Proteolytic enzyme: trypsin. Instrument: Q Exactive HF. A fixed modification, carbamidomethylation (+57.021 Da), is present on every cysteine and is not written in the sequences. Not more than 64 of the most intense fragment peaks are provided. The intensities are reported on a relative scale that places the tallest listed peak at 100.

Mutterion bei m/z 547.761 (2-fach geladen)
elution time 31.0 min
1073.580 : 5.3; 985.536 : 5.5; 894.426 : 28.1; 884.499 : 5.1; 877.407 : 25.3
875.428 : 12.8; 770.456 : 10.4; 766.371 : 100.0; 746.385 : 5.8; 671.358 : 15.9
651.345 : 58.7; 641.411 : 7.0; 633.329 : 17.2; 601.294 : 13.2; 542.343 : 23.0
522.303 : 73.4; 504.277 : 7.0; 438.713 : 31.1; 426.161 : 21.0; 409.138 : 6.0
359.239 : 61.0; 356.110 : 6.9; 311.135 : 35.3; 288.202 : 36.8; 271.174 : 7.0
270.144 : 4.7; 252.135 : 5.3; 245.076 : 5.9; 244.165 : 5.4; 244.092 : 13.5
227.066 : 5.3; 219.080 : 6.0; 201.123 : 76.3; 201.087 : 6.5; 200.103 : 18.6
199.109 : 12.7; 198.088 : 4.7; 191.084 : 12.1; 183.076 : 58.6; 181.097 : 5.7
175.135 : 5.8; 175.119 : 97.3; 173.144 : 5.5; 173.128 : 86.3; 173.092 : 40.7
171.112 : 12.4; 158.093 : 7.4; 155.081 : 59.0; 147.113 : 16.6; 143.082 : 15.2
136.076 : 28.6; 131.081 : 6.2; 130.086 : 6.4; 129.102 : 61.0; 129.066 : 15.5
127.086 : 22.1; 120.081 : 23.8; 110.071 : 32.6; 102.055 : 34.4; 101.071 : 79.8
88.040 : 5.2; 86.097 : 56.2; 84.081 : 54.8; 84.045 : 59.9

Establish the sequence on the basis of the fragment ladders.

In neutral form, the 2+ precursor at m/z 547.761 has a mass of 1093.507 Da.

y-ion ladder, read starting at the C-terminus, from H2O plus a proton (19.018):
y1 175.119: +156.101 = R
y2 288.202: +113.083 = L/I
y3 359.239: +71.037 = A
y4 522.303: +163.064 = Y
y5 651.345: +129.042 = E
y6 766.371: +115.026 = D
y7 894.426: +128.055 = Q
Whole peptide (MH+) minus the last y ion: 200.09 = perhaps A + E (order unknown)

So far the sequence reads <gap 200.09>QDEYALR, with masses in place of the unread parts. Mass does not tell L from I, so L stands for either.

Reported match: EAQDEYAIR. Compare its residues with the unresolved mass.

200.09 Da is EA, whose residues add up to 200.080.
The peptide's calculated mass is 1093.504 Da.

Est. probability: 0.99
Assigned peaks:
ion	m/z
y1	175.119
y2	288.202
y3	359.239
y4	522.303
y5	651.345
y6	766.371
y7	894.426
b2	201.087
y1-NH3	158.093
y2-NH3	271.174
y5-H2O	633.329
y7-NH3	877.407
y7-H2O 2+	438.713
b2-H2O	183.076
b3-H2O	311.135
b4-H2O	426.161
a1	102.055
a2	173.092
int AQ	200.103
int DE-H2O	227.066
int QD	244.092
int DE	245.076
Imm-E-H2O	84.045
Imm-L/I	86.097
Imm-D	88.040
Imm-Q	101.071
Imm-Y	136.076